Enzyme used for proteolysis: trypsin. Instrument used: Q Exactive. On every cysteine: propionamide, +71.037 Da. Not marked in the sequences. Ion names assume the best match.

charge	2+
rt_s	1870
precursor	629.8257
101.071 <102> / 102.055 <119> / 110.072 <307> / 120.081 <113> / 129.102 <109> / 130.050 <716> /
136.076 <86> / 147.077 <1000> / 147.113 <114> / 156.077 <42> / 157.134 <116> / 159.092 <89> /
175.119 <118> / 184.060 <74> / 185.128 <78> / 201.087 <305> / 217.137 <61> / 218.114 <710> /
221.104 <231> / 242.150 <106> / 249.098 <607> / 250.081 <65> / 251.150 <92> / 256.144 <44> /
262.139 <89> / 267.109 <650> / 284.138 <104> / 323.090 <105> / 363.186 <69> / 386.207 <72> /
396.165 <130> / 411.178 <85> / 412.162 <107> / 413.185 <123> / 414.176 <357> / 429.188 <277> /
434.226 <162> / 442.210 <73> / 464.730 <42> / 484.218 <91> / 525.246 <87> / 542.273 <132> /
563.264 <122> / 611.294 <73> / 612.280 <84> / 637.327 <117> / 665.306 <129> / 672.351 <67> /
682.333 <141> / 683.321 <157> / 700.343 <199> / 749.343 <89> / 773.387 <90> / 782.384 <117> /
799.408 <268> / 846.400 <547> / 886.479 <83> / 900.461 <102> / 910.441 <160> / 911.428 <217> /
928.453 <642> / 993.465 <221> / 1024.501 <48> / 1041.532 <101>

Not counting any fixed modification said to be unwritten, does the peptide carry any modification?
No, nothing to report.

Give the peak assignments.
147.077 y1 +Q | 218.114 y2 +A | 429.188 b3 +QYH | 542.273 b4 +L | 700.343 b6 +SA | 799.408 b7 +V | 928.453 b8 +E | 464.730 b8²⁺ | 1041.532 b9 +I | 130.050 y1-NH3 | 201.087 y2-NH3 | 411.178 b3-H2O | 412.162 b3-NH3 | 525.246 b4-NH3 | 611.294 b5-H2O | 612.280 b5-NH3 | 682.333 b6-H2O | 683.321 b6-NH3 | 782.384 b7-NH3 | 910.441 b8-H2O | 911.428 b8-NH3 | 101.071 a1 | 672.351 a6 | 900.461 a8 | 157.134 internal-IA-CO | 185.128 internal-IA | 251.150 internal-HL | 102.055 imm E | 110.072 imm H | 136.076 imm Y

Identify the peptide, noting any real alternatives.
- QYHLSAVEIAQ (0.99)